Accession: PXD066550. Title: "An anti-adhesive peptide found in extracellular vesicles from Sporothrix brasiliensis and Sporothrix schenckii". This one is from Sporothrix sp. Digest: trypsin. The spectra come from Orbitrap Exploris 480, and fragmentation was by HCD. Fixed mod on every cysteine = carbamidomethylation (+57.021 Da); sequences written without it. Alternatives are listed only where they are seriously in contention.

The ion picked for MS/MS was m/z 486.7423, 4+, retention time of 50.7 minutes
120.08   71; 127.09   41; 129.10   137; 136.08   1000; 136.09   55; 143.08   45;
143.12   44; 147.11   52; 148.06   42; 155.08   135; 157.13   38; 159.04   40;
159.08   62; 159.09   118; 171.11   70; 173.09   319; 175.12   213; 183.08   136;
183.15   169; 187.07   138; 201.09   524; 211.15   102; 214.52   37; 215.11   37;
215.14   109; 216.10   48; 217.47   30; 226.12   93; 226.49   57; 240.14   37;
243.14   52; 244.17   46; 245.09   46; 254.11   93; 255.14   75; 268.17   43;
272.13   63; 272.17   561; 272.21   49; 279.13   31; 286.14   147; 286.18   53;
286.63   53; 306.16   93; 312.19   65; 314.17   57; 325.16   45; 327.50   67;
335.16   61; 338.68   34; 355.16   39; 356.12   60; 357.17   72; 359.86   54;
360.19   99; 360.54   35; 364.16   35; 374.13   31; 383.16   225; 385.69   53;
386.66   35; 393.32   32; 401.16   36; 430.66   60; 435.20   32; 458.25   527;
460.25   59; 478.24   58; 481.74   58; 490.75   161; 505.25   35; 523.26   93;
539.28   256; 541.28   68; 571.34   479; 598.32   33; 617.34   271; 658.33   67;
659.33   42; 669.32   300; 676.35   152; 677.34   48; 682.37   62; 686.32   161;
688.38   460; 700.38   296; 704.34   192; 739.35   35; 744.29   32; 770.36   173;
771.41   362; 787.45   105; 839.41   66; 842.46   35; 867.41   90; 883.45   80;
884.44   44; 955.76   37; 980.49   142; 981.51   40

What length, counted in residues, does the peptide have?
The peptide has 16 residues.

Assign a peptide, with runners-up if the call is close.
EGRPTYYPPLTPHEMR [99%]

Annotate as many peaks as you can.
- Y immonium, 136.08
- y5, 669.32
- y9^2, 539.28
- y1, 175.12
- b6, 704.34
- y6, 770.36
- b6-18, 686.32
- y8^2, 490.75
- y8, 980.49
- b2, 187.07
- b5-18, 523.26
- y2, 306.16
- b7, 867.41
- y7, 883.45
- b5, 541.28
- y8^3, 327.50
- a7, 839.41
- internal-PLT, 312.19
- a2, 159.08
- y5^2, 335.16
- y8-18^2, 481.74
- y9^3, 359.86
- y4^2, 286.63
- y6^2, 385.69
- b3-18, 325.16
- internal-PHE, 364.16
- y3, 435.20
Probable co-eluting peptide: ADVAMPTLR, 2+, precursor 487.26. Ions: b3 286.14, y5 617.34, y6 688.38, y7 787.45